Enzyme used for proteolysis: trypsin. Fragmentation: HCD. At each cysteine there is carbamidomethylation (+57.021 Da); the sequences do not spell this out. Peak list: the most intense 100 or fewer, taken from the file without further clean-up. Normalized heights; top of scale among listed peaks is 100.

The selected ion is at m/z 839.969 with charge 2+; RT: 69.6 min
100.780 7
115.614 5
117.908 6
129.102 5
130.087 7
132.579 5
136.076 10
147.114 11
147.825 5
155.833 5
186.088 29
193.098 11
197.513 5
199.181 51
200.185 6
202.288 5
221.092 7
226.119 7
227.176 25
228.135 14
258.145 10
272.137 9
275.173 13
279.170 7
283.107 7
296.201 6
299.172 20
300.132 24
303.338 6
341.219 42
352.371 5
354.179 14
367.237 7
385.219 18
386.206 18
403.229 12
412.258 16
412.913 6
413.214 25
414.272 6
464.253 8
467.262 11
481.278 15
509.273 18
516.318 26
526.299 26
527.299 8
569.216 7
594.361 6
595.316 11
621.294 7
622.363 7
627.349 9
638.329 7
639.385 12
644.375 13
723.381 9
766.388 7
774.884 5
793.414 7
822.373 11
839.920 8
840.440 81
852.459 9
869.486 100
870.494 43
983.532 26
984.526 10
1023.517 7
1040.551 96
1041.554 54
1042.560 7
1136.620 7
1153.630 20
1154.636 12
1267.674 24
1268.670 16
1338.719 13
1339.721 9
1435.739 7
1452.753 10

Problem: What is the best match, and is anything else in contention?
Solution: IINANIGNPQQLQQK
Probability: 99%

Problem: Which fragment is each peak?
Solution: 147.114 [y1], 275.173 [y2], 403.229 [y3], 516.318 [y4], 644.375 [y5], 869.486 [y7], 983.532 [y8], 1040.551 [y9], 1153.630 [y10], 1267.674 [y11], 1338.719 [y12], 1452.753 [y13], 227.176 [b2], 341.219 [b3], 412.258 [b4], 526.299 [b5], 639.385 [b6], 129.102 [y1-H2O], 130.087 [y1-NH3], 258.145 [y2-NH3], 385.219 [y3-H2O], 386.206 [y3-NH3], 627.349 [y5-NH3], 852.459 [y7-NH3], 1023.517 [y9-NH3], 1136.620 [y10-NH3], 1435.739 [y13-NH3], 509.273 [b5-NH3], 622.363 [b6-NH3], 793.414 [b8-NH3], 199.181 [a2], 186.088 [int NA], 226.119 [int PQ], 228.135 [int IN], 299.172 [int INA], 300.132 [int NAN], 354.179 [int PQQ], 413.214 [int INAN], 467.262 [int PQQL], 723.381 [int PQQLQQ], 200.185 [a2 isotope], 527.299 [b5 isotope], 870.494 [y7 isotope], 1041.554 [y9 isotope], 1042.560 [y9 2nd isotope], 1154.636 [y10 isotope], 1268.670 [y11 isotope], 1339.721 [y12 isotope]

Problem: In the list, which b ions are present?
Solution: b2, b3, b4, b5 and b6.

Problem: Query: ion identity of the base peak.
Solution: Peak m/z 869.486 -> y7: the last 7 residues (PQQLQQK), charge 1+.